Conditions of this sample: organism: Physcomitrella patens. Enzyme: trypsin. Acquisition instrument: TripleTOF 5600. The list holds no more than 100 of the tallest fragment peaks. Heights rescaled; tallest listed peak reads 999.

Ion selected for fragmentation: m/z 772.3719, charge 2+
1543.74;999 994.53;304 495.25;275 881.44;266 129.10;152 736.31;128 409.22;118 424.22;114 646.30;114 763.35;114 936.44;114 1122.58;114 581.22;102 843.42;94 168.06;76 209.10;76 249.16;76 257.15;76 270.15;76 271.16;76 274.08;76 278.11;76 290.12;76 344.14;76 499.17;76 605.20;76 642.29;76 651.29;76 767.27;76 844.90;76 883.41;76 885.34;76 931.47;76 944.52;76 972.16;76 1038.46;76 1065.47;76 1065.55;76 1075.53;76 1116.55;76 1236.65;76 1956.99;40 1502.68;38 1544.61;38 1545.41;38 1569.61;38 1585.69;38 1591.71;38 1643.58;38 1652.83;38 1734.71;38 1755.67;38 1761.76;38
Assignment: GSYNGAIDSALAYNK
Match probability: 99%
Other contenders: none in contention
PTMs: none
Formula: C67H102N18O24
Monoisotopic mass: 1542.7314 Da
Error: -1.4 ppm
Share of listed intensity explained: 46%
Bonds covered: 7 of 14
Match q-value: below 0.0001
Stretches of unproven order: G1-Y3, D8-L11, Y13-K15
Assigned peaks: 129.10 (y1-H2O), 290.12 (b3-H2O), 424.22 (y3), 495.25 (y4), 763.35 (precursor-H2O++), 881.44 (y8), 994.53 (y9), 1065.55 (y10), 1122.58 (y11), 1236.65 (y12), 1543.74 (precursor)